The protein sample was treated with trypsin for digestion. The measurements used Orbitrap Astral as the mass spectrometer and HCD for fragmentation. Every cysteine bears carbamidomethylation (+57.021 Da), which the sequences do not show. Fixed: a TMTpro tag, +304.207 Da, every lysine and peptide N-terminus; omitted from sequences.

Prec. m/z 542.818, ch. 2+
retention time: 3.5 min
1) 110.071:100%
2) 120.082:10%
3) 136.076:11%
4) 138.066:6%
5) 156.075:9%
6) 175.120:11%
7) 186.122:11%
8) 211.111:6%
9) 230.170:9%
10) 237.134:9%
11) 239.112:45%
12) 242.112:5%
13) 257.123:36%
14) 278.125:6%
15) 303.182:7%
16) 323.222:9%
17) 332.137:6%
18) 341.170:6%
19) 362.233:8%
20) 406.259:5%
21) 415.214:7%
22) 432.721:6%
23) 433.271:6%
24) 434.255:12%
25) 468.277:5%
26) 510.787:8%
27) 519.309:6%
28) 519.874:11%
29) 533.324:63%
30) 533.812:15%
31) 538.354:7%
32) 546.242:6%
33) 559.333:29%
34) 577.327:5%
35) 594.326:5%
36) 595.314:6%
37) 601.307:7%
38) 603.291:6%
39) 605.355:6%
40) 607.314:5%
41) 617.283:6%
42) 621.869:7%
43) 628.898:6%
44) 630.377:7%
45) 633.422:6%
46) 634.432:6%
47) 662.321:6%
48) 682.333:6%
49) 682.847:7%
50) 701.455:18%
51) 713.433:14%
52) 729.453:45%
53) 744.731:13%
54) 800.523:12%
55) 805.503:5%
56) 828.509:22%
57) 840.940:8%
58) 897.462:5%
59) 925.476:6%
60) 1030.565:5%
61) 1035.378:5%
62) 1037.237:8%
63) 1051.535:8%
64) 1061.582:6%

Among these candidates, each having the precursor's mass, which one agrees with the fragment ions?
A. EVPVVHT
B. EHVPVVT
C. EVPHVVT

A, namely EVPVVHT.

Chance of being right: 90%
Peak annotations:
Imm-H	110.071
b2	533.324
y2-H2O	239.112
y2	257.123
b5	828.509
prec-H2O++	533.812
a5	800.523
b1	434.255
int(VH)	237.134
b3	630.377
a1	406.259